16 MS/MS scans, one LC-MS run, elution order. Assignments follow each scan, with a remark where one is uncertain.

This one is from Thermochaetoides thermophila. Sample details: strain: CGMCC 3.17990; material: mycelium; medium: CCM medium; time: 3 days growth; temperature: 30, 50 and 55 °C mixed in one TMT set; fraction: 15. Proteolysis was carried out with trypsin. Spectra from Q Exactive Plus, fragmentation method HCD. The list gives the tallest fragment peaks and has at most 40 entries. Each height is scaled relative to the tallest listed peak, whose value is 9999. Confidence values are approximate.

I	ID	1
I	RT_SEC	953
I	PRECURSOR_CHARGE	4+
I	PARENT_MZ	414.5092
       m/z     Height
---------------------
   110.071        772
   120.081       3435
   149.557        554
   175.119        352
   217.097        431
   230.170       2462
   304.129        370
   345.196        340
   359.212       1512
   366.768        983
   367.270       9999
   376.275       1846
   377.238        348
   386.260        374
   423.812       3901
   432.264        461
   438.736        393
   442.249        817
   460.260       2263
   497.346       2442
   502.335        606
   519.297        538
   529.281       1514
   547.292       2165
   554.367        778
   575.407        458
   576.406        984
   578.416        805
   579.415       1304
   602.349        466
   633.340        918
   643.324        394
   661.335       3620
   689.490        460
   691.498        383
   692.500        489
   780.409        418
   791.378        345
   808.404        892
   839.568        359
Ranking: {"[+229.1629]-ETSNFIK[+229.1629]K[+229.1629] picked at isotope +1": 0.99}
Modifications: a TMT 6/10/11-plex tag on the N-terminus, a TMT 6/10/11-plex tag on K7 and a TMT 6/10/11-plex tag on K8 | Calculated mass: 1653.0070 Da | Share of listed intensity explained: 78% | Measured neutral mass: 1654.008 Da (M+1 peak)
Ion assignments: 120.081 (immonium F), 230.170 (tag ion), 359.212 (b1), 367.270 (y2²⁺), 376.275 (y1), 423.812 (y3²⁺), 432.264 (a2), 442.249 (b2-H2O), 460.260 (b2), 497.346 (y4²⁺), 519.297 (a3), 529.281 (b3-H2O), 547.292 (b3), 554.367 (y5²⁺), 633.340 (a4), 643.324 (b4-H2O), 661.335 (b4), 780.409 (a5), 791.378 (b5-NH3), 808.404 (b5)

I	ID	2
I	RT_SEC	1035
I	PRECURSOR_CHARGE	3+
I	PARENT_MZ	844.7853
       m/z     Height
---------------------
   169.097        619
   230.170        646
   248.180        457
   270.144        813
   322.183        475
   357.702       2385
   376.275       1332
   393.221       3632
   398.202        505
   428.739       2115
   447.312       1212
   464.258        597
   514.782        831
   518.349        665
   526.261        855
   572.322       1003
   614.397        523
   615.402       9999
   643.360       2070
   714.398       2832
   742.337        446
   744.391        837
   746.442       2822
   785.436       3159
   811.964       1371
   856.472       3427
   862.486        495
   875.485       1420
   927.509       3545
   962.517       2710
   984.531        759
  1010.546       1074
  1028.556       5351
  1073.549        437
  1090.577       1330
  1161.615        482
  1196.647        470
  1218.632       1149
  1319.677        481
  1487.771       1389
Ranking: {"[+229.1629]-EAAAAAAAATP[+15.9949]ATGAQSEMPAAK[+229.1629] picked at isotope +1": 0.90}
Modifications: a TMT 6/10/11-plex tag on the N-terminus, oxidation on P11 and a TMT 6/10/11-plex tag on K23 | Calculated mass: 2530.3103 Da | Share of listed intensity explained: 72% | Measured neutral mass: 2531.334 Da (M+1 peak)
Ion assignments: 169.097 (int PA), 230.170 (tag ion), 376.275 (y1), 447.312 (y2), 518.349 (y3), 572.322 (b4), 615.402 (y4), 643.360 (b5), 714.398 (b6), 746.442 (y5), 785.436 (b7), 856.472 (b8), 875.485 (y6), 927.509 (b9), 962.517 (y7), 1010.546 (b10-H2O), 1028.556 (b10), 1073.549 (y8-NH3), 1090.577 (y8), 1161.615 (y9), 1218.632 (y10), 1319.677 (y11)

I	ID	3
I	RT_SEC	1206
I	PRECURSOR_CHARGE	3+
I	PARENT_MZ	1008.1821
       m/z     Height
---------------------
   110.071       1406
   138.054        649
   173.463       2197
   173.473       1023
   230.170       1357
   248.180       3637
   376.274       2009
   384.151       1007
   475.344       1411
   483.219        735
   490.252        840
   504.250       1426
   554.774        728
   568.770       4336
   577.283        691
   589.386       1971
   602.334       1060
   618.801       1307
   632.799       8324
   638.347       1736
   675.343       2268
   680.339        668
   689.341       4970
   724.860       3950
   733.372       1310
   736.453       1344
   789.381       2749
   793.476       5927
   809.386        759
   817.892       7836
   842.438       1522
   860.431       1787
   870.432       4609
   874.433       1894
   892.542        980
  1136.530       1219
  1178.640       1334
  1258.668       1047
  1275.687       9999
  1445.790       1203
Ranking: {"[+229.1629]-SVE[+57.0215]MHHEQLAEGLPGDNVGFNVK[+229.1629]": 0.70}
Measured neutral mass: 3021.524 Da
Ion assignments: 110.071 (immonium H), 230.170 (tag ion), 376.274 (y1), 384.151 (int PGDN), 475.344 (y2), 483.219 (int PGDNV), 504.250 (b6²⁺), 568.770 (b7²⁺), 589.386 (y3), 602.334 (b3), 632.799 (b8²⁺), 638.347 (y10²⁺), 680.339 (b9-H2O²⁺), 689.341 (b9²⁺), 724.860 (b10²⁺), 733.372 (b4), 736.453 (y4), 789.381 (b11²⁺), 793.476 (y5), 809.386 (b12-NH3²⁺), 817.892 (b12²⁺), 842.438 (a5), 870.432 (b5), 874.433 (b13²⁺), 892.542 (y6), 1136.530 (b7), 1178.640 (y9), 1258.668 (y10-NH3), 1275.687 (y10), 1445.790 (y12)

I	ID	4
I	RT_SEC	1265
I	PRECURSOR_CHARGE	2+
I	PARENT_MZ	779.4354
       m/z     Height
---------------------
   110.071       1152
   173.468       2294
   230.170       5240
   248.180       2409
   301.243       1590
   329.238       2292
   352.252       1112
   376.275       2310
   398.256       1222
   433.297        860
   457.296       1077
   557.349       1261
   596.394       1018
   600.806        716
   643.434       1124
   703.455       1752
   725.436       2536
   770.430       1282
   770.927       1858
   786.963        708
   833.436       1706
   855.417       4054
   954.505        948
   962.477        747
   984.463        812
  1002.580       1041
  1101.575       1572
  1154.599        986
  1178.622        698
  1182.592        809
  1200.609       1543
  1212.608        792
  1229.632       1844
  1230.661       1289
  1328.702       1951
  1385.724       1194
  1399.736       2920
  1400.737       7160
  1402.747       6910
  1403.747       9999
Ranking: {"[+229.1629]-VQFGGDEVVK[+229.1629] with a sodium ion in place of a proton (+21.982 Da) (unlocalised)": 0.90}
Measured neutral mass: 1556.856 Da
Ion assignments: 230.170 (tag ion), 301.243 (a1), 329.238 (b1), 376.275 (y1), 457.296 (b2), 703.455 (y4), 770.430 (precursor-H2O²⁺), 770.927 (precursor-NH3²⁺), 855.417 (b6), 954.505 (y7), 984.463 (b7), 1101.575 (y8), 1154.599 (a9), 1182.592 (b9), 1212.608 (y9-NH3), 1229.632 (y9)

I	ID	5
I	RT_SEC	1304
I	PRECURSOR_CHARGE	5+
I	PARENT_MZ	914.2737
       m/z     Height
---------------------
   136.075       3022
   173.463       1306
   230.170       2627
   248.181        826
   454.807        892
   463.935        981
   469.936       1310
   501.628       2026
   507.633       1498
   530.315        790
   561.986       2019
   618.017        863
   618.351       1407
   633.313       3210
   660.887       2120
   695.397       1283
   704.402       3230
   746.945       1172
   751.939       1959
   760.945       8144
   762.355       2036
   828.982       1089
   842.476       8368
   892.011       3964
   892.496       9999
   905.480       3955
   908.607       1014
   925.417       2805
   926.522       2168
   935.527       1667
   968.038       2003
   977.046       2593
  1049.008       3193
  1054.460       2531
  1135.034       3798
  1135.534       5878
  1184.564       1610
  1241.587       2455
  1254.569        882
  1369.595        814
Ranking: {"[+229.1629]-AIK[+229.1629]HPEADSLYVSTINVGDK[+229.1629]PGTDDTVEYEGQIC[+57.0215]R picked at isotope +2": 0.95}
Modifications: a TMT 6/10/11-plex tag on the N-terminus, a TMT 6/10/11-plex tag on K3, a TMT 6/10/11-plex tag on K20 and carbamidomethylation on C34 | Calculated mass: 4564.3364 Da | Share of listed intensity explained: 75% | Measured neutral mass: 4566.332 Da (M+2 peak)
Ion assignments: 136.075 (immonium Y), 230.170 (tag ion), 454.807 (b4²⁺), 469.936 (b9³⁺), 507.633 (b10³⁺), 530.315 (int GDK[+229.1629]), 561.986 (b11³⁺), 633.313 (y5), 660.887 (b8²⁺), 695.397 (b15³⁺), 704.402 (b9²⁺), 751.939 (b10-H2O²⁺), 760.945 (b10²⁺), 762.355 (y6), 842.476 (b11²⁺), 892.011 (b12²⁺), 908.607 (b4), 925.417 (y7), 926.522 (b13-H2O²⁺), 935.527 (b13²⁺), 977.046 (b14-H2O²⁺), 1049.008 (y16²⁺), 1054.460 (y8), 1135.034 (y18²⁺), 1135.534 (y18²⁺ 13C), 1184.564 (y19²⁺), 1241.587 (y20²⁺), 1254.569 (y10), 1369.595 (y11)

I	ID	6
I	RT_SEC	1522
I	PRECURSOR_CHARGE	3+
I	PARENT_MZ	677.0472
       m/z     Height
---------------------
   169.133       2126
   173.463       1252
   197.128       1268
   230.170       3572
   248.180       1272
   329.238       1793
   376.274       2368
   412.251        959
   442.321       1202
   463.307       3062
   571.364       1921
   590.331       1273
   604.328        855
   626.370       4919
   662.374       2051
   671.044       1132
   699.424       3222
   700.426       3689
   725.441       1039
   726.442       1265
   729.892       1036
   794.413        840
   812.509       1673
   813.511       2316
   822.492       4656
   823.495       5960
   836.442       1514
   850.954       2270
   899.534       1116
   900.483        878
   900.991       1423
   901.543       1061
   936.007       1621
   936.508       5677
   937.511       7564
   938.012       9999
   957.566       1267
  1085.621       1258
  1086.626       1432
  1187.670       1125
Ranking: no reliable match
Measured neutral mass: 2028.120 Da

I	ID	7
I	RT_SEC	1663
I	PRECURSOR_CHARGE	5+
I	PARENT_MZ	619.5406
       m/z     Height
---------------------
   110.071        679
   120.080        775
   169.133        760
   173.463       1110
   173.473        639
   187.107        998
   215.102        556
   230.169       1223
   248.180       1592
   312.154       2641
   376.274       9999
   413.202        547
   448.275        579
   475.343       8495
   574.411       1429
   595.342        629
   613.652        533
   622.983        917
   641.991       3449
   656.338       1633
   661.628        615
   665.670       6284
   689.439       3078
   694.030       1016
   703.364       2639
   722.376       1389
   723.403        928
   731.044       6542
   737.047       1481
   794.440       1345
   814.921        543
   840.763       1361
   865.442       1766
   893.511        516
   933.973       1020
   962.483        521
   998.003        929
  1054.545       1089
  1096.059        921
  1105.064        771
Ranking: {"[+229.1629]-DQLAHVRAERDILAESDSPWVVK[+229.1629] picked at isotope +1": 0.60}
Measured neutral mass: 3092.667 Da (M+1 peak)
Ion assignments: 110.071 (immonium H), 230.169 (tag ion), 376.274 (y1), 475.343 (y2), 574.411 (y3), 794.440 (b5)

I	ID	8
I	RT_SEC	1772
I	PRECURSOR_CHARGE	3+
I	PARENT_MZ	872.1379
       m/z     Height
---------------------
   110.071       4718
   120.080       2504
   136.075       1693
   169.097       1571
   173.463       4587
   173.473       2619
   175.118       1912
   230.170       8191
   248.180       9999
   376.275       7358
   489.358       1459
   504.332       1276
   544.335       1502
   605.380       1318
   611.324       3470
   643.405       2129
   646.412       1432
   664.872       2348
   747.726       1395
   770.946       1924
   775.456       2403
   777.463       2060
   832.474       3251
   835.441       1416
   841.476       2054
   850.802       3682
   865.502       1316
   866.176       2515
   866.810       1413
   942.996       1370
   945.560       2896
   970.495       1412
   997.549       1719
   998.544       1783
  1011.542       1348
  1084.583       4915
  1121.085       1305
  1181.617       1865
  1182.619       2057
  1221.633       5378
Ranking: no peptide assigned
Measured neutral mass: 2613.392 Da

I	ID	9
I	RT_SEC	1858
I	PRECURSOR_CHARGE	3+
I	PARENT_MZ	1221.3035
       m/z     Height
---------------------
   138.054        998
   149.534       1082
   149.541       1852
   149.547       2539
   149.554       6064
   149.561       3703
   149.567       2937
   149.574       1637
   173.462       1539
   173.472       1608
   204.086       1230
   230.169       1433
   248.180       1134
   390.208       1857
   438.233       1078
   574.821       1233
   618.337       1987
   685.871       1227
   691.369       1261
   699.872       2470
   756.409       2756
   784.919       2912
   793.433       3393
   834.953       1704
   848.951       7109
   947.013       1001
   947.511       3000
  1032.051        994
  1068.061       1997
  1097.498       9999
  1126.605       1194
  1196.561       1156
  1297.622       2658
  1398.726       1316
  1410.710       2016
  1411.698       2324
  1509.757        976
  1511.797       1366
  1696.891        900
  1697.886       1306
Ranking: {"[+229.1629]-MK[+229.1629]ETAESYLGQPVTSAVITVPAYFNDSQR picked at isotope +1": 0.90}
Modifications: a TMT 6/10/11-plex tag on the N-terminus and a TMT 6/10/11-plex tag on K2 | Calculated mass: 3659.8911 Da | Share of listed intensity explained: 57% | Measured neutral mass: 3660.889 Da (M+1 peak)
Ion assignments: 230.169 (tag ion), 390.208 (y3), 574.821 (b6²⁺), 618.337 (b7²⁺), 699.872 (b8²⁺), 756.409 (b9²⁺), 784.919 (b10²⁺), 848.951 (b11²⁺), 947.013 (b13²⁺), 947.511 (b13²⁺ 13C), 1032.051 (b15-H2O²⁺), 1068.061 (b16-NH3²⁺), 1097.498 (y9), 1196.561 (y10), 1297.622 (y11), 1398.726 (b8), 1410.710 (y12), 1509.757 (y13), 1511.797 (b9), 1696.891 (b11), 1697.886 (b11 13C)

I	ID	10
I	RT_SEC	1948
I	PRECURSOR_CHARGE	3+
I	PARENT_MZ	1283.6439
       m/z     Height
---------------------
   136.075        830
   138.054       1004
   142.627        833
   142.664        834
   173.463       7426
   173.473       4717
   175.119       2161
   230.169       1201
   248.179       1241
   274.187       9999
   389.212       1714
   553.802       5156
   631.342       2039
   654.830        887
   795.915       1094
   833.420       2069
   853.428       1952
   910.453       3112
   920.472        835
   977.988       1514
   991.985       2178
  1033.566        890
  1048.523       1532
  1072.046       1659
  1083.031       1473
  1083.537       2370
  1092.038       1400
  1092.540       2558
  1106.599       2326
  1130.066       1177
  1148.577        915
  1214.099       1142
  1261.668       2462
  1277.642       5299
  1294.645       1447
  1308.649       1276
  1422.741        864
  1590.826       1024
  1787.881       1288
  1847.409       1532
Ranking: {"[+229.1629]-RNEYQLIDITDDNYLSLMLSDGSTK[+229.1629]DDVR picked at isotope +1": 0.90}
Modifications: a TMT 6/10/11-plex tag on the N-terminus and a TMT 6/10/11-plex tag on K25 | Calculated mass: 3846.9351 Da | Share of listed intensity explained: 71% | Measured neutral mass: 3847.910 Da (M+1 peak)
Ion assignments: 136.075 (immonium Y), 175.119 (y1), 230.169 (tag ion), 274.187 (y2), 389.212 (y3), 553.802 (y8²⁺), 631.342 (b8²⁺), 654.830 (y10²⁺), 795.915 (b11²⁺), 853.428 (b12²⁺), 910.453 (b13²⁺), 920.472 (b5), 991.985 (b14²⁺), 1033.566 (b6), 1048.523 (b15²⁺), 1072.046 (y17²⁺), 1083.031 (b16-H2O²⁺), 1083.537 (b16-NH3²⁺), 1092.038 (b16²⁺), 1092.540 (b16²⁺ 13C), 1106.599 (y8), 1148.577 (b17²⁺), 1214.099 (b18²⁺), 1261.668 (b8), 1277.642 (precursor-NH3³⁺), 1308.649 (y10), 1590.826 (b11), 1787.881 (b27²⁺)

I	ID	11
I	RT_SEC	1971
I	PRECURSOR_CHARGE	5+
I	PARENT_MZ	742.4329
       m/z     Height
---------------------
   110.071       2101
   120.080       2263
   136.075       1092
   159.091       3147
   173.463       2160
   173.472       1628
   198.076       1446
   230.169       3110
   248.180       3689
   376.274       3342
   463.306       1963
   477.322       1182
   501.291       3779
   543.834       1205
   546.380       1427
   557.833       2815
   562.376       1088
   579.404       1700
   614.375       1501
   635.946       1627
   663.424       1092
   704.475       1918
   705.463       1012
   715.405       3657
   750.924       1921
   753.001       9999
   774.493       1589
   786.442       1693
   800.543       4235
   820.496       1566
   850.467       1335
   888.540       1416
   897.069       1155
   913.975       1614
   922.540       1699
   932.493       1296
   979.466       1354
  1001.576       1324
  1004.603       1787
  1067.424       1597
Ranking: {"[+229.1629]-RGTIVMNLLSDAAQSETWPHIK[+229.1629]PLITK[+229.1629] picked at isotope +1": 0.99}
Modifications: a TMT 6/10/11-plex tag on the N-terminus, a TMT 6/10/11-plex tag on K22 and a TMT 6/10/11-plex tag on K27 | Calculated mass: 3706.1213 Da | Share of listed intensity explained: 62% | Measured neutral mass: 3707.128 Da (M+1 peak)
Ion assignments: 110.071 (immonium H), 159.091 (immonium W), 230.169 (tag ion), 376.274 (y1), 477.322 (y2), 501.291 (b7²⁺), 557.833 (b8²⁺), 579.404 (y6²⁺), 614.375 (b9²⁺), 635.946 (y7²⁺), 704.475 (y8²⁺), 705.463 (int PHIK[+229.1629]), 715.405 (b11²⁺), 750.924 (b12²⁺), 753.001 (y9²⁺), 786.442 (b13²⁺), 800.543 (y5), 850.467 (b14²⁺), 1001.576 (b7), 1004.603 (y13²⁺)

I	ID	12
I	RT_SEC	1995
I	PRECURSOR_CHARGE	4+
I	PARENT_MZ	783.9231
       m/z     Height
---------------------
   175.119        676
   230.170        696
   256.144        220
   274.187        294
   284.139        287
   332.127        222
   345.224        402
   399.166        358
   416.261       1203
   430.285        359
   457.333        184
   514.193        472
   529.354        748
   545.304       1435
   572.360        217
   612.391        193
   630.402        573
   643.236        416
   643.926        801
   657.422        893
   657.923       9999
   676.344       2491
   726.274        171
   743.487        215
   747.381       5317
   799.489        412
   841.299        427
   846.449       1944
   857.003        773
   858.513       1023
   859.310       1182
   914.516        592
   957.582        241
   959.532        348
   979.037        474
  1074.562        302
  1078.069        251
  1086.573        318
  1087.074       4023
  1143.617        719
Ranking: {"[+229.1629]-SLVTLDVK[+229.1629]PWDDETDLVAMEAAVR picked at isotope +1": 0.99}
Modifications: a TMT 6/10/11-plex tag on the N-terminus and a TMT 6/10/11-plex tag on K8 | Calculated mass: 3130.6626 Da | Share of listed intensity explained: 91% | Measured neutral mass: 3131.663 Da (M+1 peak)
Ion assignments: 175.119 (y1), 230.170 (tag ion), 256.144 (int PW-CO), 274.187 (y2), 284.139 (int PW), 332.127 (int AME), 345.224 (y3), 399.166 (int PWD), 416.261 (y4), 430.285 (b2), 457.333 (int VK[+229.1629]), 514.193 (int PWDD), 529.354 (b3), 545.304 (y5), 572.360 (int DVK[+229.1629]), 612.391 (b4-H2O), 630.402 (b4), 643.236 (int PWDDE), 657.923 (b8²⁺), 676.344 (y6), 743.487 (b5), 747.381 (y7), 799.489 (b10²⁺), 846.449 (y8), 857.003 (b11²⁺), 858.513 (b6), 914.516 (b12²⁺), 957.582 (b7), 959.532 (y9), 979.037 (b13²⁺), 1074.562 (y10), 1078.069 (b15-H2O²⁺), 1087.074 (b15²⁺), 1143.617 (b16²⁺)

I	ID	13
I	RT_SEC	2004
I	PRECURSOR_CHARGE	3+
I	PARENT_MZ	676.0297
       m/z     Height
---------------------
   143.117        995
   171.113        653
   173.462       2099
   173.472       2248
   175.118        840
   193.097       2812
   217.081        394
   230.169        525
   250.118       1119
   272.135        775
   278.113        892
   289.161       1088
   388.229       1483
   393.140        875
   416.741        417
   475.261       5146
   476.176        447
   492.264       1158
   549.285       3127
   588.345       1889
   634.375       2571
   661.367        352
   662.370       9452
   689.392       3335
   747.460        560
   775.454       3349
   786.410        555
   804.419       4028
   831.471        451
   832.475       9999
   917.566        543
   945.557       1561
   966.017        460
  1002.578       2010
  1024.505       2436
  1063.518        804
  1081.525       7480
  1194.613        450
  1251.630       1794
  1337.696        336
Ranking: unassigned
Measured neutral mass: 2025.067 Da

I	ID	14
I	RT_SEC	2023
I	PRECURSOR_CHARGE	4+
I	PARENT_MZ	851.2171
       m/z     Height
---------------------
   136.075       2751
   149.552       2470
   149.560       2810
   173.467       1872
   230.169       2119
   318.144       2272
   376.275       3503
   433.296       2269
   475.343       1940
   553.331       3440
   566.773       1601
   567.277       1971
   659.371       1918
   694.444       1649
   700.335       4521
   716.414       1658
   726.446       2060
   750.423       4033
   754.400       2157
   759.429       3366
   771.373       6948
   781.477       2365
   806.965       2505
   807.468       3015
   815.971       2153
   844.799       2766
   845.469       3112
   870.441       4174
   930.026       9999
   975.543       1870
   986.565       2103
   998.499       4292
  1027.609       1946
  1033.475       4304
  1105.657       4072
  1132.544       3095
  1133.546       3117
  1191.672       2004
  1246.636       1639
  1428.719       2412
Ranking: {"[+229.1629]-LTIHSPNIPDLSLIDLPGYIQVAGENQPR picked at isotope +2": 0.90}
Modifications: a TMT 6/10/11-plex tag on the N-terminus | Calculated mass: 3398.8401 Da | Share of listed intensity explained: 61% | Measured neutral mass: 3400.839 Da (M+2 peak)
Ion assignments: 136.075 (immonium Y), 230.169 (tag ion), 318.144 (int PGY), 553.331 (b8²⁺), 659.371 (b10²⁺), 694.444 (b4), 700.335 (y6), 750.423 (b12-H2O²⁺), 759.429 (b12²⁺), 771.373 (y7), 781.477 (b5), 806.965 (b13-H2O²⁺), 807.468 (b13-H2O²⁺ 13C), 815.971 (b13²⁺), 870.441 (y8), 930.026 (b15²⁺), 975.543 (b7-NH3), 986.565 (b16²⁺), 998.499 (y9), 1105.657 (b8), 1428.719 (y13)

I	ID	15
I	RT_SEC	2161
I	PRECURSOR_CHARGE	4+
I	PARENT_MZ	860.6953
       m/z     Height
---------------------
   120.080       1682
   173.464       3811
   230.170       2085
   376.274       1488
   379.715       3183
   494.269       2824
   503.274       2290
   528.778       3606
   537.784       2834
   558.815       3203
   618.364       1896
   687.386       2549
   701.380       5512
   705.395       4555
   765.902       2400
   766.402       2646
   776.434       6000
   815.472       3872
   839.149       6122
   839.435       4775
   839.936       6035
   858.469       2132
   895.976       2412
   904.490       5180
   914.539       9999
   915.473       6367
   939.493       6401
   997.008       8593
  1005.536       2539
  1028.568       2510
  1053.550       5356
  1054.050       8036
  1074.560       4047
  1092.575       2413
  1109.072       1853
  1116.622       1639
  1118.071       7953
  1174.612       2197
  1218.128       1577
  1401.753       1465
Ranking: {"[+229.1629]-TLSSSAQTSIEIDSLFEGIDFYTSITRAR picked at isotope +2": 0.60}
Measured neutral mass: 3438.752 Da (M+2 peak)
Ion assignments: 120.080 (immonium F), 230.170 (tag ion), 618.364 (b4), 687.386 (b5-H2O), 705.395 (b5), 776.434 (b6), 904.490 (b7), 1005.536 (b8), 1074.560 (b9-H2O), 1092.575 (b9)

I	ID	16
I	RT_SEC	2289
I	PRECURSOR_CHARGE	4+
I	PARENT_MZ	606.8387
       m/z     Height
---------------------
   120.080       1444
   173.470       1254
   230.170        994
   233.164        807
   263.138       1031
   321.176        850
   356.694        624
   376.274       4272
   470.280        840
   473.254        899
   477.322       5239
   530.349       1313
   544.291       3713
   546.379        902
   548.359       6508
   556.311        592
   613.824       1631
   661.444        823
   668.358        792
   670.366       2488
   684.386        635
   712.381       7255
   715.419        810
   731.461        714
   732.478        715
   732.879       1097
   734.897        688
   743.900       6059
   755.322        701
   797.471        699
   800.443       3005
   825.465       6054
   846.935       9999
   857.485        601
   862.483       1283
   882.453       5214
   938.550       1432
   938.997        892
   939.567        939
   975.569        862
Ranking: {"[+229.1629]-ENAPAIIFIDEIDAIATK[+229.1629] with a sodium ion in place of a proton (+21.982 Da); the site is not settled": 0.90}
Measured neutral mass: 2423.326 Da
Ion assignments: 120.080 (immonium F), 230.170 (tag ion), 376.274 (y1), 473.254 (b2), 477.322 (y2), 530.349 (y3-H2O), 544.291 (b3), 548.359 (y3), 556.311 (y8²⁺), 613.824 (y9²⁺), 661.444 (y4), 670.366 (y10²⁺), 684.386 (a5), 712.381 (b5), 732.478 (y5), 734.897 (y11-H2O²⁺), 743.900 (y11²⁺), 797.471 (a6), 800.443 (y12²⁺), 825.465 (b6), 938.550 (b7)